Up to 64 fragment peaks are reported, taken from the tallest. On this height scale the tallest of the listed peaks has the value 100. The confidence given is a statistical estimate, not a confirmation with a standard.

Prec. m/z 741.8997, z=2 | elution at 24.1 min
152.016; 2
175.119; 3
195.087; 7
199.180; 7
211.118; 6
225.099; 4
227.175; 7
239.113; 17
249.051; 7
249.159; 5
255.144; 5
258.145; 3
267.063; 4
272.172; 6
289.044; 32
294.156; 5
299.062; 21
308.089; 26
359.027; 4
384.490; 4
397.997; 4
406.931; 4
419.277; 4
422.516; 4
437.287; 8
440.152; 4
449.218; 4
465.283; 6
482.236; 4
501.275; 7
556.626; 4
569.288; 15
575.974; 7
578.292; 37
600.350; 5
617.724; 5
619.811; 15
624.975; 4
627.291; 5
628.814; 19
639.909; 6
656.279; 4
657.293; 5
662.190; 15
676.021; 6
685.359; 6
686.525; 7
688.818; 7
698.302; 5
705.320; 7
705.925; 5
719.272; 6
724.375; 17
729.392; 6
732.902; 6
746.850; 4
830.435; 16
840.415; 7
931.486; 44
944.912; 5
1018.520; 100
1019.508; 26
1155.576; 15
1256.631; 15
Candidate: LLTHSTTEVTQPR
Match probability: 0.99
Calculated mass: 1481.7838 Da; Precursor mass error: +0.7 ppm; Share of listed intensity explained: 56%; Protein's organism: Homo sapiens
Ion assignments: 175.119 = y1, 199.180 = a2, 211.118 = internal TH-CO, 225.099 = internal HS, 227.175 = b2, 239.113 = internal TH, 255.144 = y2-NH3, 272.172 = y2, 437.287 = a4, 465.283 = b4, 501.275 = y4, 569.288 = y10-H2O++, 578.292 = y10++, 600.350 = y5, 619.811 = y11-H2O++, 628.814 = y11++, 685.359 = y12++, 729.392 = y6, 732.902 = prec-H2O++, 830.435 = y7, 931.486 = y8, 1018.520 = y9, 1155.576 = y10, 1256.631 = y11

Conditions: Derived from Homo sapiens. Sample conditions: material: cells; genotype: transient expression of FLAG-hAha1 Y223E and Y223F mutants; extract: anti-FLAG immunoprecipitate; mixed pull-downs: Aha1 Y223E vs Aha1 Y223F. Dissociation method: HCD.